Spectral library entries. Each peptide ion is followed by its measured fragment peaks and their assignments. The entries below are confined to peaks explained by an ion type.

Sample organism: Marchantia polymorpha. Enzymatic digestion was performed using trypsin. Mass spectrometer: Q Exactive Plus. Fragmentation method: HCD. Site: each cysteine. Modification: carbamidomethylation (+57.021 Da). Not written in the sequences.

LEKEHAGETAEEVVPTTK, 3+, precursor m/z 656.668
446.259 / 100% y4
129.102 / 44% y1-H2O
147.113 / 31% y1
773.433 / 30% y7
215.138 / 30% a2
248.160 / 30% y2
545.325 / 29% y5
243.134 / 24% b2
644.394 / 23% y6
902.477 / 23% y8
110.071 / 22% imm H
498.243 / 20% b9 2+
533.757 / 19% b10 2+
662.802 / 19% b12 2+
102.055 / 18% imm E
712.320 / 18% b13 2+
973.502 / 14% y9
130.086 / 14% y1-NH3
489.236 / 13% b9-H2O 2+
428.250 / 12% y4-H2O
863.423 / 12% y16 2+
447.721 / 11% b8 2+
894.424 / 10% b8
Estimated confidence: confident, 99%

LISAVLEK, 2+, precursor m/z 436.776
199.180 / 100% a2
646.375 / 95% y6
258.144 / 33% y2-H2O
389.238 / 20% y3
227.174 / 16% b2
276.154 / 14% y2
759.459 / 14% y7
371.228 / 11% y3-H2O
147.112 / 10% y1
488.306 / 9% y4
159.076 / 7% internal-SA
129.102 / 7% y1-H2O
559.348 / 6% y5
130.086 / 5% y1-NH3
173.128 / 4% internal-IS-CO
243.133 / 4% internal-LE
201.123 / 4% internal-IS
213.159 / 3% internal-VL
215.138 / 3% internal-LE-CO
185.164 / 2% internal-VL-CO
342.200 / 2% internal-VLE
628.361 / 2% y6-H2O
101.107 / 1% imm K
380.235 / 1% y7 2+
131.082 / 1% internal-SA-CO
Estimated confidence: confident, 99%